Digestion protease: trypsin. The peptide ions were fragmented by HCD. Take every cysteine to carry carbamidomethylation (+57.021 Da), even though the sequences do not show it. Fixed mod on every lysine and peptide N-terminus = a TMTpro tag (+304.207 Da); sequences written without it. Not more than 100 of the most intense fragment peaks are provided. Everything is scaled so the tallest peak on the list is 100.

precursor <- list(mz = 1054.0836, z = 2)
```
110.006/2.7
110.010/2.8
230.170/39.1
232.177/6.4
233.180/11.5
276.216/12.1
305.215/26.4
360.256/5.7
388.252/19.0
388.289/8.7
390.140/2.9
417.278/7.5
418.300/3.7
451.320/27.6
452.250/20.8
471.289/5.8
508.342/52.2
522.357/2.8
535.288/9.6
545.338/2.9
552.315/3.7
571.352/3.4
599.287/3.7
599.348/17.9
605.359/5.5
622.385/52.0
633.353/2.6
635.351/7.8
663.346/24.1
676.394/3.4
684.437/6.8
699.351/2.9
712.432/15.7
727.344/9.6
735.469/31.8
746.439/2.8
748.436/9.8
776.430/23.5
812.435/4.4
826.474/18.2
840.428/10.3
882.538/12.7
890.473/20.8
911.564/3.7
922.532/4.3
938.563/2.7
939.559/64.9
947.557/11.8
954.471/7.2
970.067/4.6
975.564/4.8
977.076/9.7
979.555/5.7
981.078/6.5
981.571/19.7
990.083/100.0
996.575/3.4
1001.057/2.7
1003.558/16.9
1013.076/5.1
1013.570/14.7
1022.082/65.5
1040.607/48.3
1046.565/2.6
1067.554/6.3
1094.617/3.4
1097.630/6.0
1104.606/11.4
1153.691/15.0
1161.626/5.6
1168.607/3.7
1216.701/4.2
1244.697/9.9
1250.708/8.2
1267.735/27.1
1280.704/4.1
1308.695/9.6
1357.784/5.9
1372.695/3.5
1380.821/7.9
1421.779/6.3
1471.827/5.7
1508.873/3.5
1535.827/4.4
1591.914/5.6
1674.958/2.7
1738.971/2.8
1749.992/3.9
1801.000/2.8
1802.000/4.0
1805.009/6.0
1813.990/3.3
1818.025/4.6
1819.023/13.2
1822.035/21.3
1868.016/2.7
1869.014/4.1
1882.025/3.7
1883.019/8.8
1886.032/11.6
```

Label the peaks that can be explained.
1022.082 is p-64^2, 939.559 is y6, 508.342 is y2, 622.385 is y3, 1040.607 is y7, 735.469 is y4, 451.320 is y1, 1267.735 is y9, 305.215 is intact tag, 663.346 is b3-64, 776.430 is b4-64, 452.250 is b1, 890.473 is b5-64, 1003.558 is b6-64, 1153.691 is y8, 882.538 is y5, 1104.606 is b7-64, 840.428 is b4, 727.344 is b3, 535.288 is b2-64, 1308.695 is b9-64, 1250.708 is y9-17, 1380.821 is y10, 954.471 is b5, 1067.554 is b6, 1421.779 is b10-64, 1591.914 is y12-64, 1161.626 is b8-64, 605.359 is y3-17, 1535.827 is b11-64, 812.435 is a4, 922.532 is y6-17, 599.287 is b2, 1168.607 is b7, 1372.695 is b9, 1508.873 is y11, 699.351 is a3

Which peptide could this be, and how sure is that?
1) M(ox)M(ox)QINLTGFLNGK | 99%

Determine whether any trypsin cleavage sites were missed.
Count: 0.

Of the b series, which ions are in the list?
b1, b2, b3, b4, b5, b6, b7 and b9.

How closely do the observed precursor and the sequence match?
The m/z should be 1054.0804 in theory, so the error is +3.0 ppm.

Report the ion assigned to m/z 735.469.
The identity of the m/z 735.469 peak is y4: the last 4 residues (LNGK), charge 1+.